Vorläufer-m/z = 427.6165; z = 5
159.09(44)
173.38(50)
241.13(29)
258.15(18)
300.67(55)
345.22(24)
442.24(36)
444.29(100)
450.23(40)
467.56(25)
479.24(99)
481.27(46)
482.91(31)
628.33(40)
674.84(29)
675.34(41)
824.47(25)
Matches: {"TRPSWASGSNEHGSHVVGLR": "90%"}
Mass error: -0.1 ppm; Intensity explained: 78%; Bonds covered: 9 of 19; Source protein: Proline--tRNA ligase (proS, A0A0D8FWE4); Residues: 346-365
Explained peaks: W immonium (159.09), b2-NH3+ (241.13), b2+ (258.15), y3+ (345.22), b4+ (442.24), y4+ (444.29), y13+++ (450.23), y14+++ (479.24), y9++ (481.27), b5+ (628.33), y13++ (674.84), y13++ isotope (675.34), y8+ (824.47)

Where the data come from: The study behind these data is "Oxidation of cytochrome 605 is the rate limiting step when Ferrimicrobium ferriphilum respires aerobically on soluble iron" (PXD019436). Sample organism: Ferrimicrobium acidiphilum DSM 19497. Sample conditions: strain: DSM 19497; material: cells. Proteins were subjected to digestion with trypsin. Instrument and fragmentation method: Orbitrap Fusion, HCD.